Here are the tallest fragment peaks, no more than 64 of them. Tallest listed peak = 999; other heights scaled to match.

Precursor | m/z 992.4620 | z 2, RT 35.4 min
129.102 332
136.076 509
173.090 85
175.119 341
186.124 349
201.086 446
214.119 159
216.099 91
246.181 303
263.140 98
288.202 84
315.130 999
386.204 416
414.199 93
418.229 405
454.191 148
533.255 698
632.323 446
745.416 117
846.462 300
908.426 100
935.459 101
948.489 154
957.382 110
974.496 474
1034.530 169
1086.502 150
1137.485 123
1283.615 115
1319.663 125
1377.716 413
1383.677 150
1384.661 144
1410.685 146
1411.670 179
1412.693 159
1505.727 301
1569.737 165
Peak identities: 948.49 is y9, 1283.62 is y12, 1384.66 is y13, 201.09 is b2, 315.13 is b3, 414.20 is b4, 1137.49 is b11, 129.10 is y1-H2O, 454.19 is b5-NH3, 173.09 is a2, 386.20 is a4
Proposed sequence: AENVGETTM(ox)STTLVNGDTK
Certainty: 0.90
Also possible: none
Mods: oxidation on M9
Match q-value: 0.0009
Precursor neutral mass: 1982.909 Da

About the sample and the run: Digestion of the proteins employed trypsin. Mass spectrometer: Q Exactive Plus. Fragmentation method: HCD.